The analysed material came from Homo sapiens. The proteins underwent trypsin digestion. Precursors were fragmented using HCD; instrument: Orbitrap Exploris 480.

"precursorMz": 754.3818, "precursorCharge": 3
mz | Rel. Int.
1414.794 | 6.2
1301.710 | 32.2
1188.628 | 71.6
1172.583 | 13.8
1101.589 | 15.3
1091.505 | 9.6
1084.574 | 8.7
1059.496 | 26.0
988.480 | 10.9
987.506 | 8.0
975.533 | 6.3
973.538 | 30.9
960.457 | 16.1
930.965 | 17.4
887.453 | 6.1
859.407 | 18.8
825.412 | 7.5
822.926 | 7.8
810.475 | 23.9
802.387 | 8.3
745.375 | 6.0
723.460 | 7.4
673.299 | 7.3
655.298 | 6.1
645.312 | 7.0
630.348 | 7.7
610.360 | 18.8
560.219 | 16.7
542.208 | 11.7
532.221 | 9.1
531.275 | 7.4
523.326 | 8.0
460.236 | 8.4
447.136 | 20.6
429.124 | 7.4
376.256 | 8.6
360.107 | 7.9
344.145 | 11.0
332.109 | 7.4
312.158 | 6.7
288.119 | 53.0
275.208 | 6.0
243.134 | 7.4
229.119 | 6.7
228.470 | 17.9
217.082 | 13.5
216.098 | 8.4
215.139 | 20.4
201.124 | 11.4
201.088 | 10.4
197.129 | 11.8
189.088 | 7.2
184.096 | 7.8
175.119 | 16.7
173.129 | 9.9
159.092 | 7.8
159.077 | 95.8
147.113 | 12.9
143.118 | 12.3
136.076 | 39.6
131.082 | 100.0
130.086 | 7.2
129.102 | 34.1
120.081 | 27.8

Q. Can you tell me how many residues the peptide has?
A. Number of residues: 20.

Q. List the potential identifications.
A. SAELSEDDLLSQYSLSFTKK
Confidence: 90%

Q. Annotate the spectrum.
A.
147.113  y1 +K
275.208  y2 +K
376.256  y3 +T
523.326  y4 +F
610.360  y5 +S
810.475  y7 +SL
973.538  y8 +Y
1101.589  y9 +Q
1188.628  y10 +S
1301.710  y11 +L
1414.794  y12 +L
822.926  y14 2+ +DD
887.453  y15 2+ +E
930.965  y16 2+ +S
987.506  y17 2+ +L
159.077  b2 +SA
288.119  b3 +E
129.102  y1-H2O
130.086  y1-NH3
1084.574  y9-NH3
131.082  a2
173.129  LS-CO internal
189.088  SE-CO internal
201.088  AE internal
201.124  LS internal
215.139  EL-CO internal
216.098  SQ internal
217.082  SE internal
229.119  DL internal
243.134  EL internal
332.109  SED internal
344.145  DDL internal
360.107  EDD internal
447.136  SEDD internal
120.081  imm. F
136.076  imm. Y

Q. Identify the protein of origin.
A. Exonuclease 1 (EXO1, Q9UQ84), residues 422 to 441.

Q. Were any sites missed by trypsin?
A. After K19; 1 in total.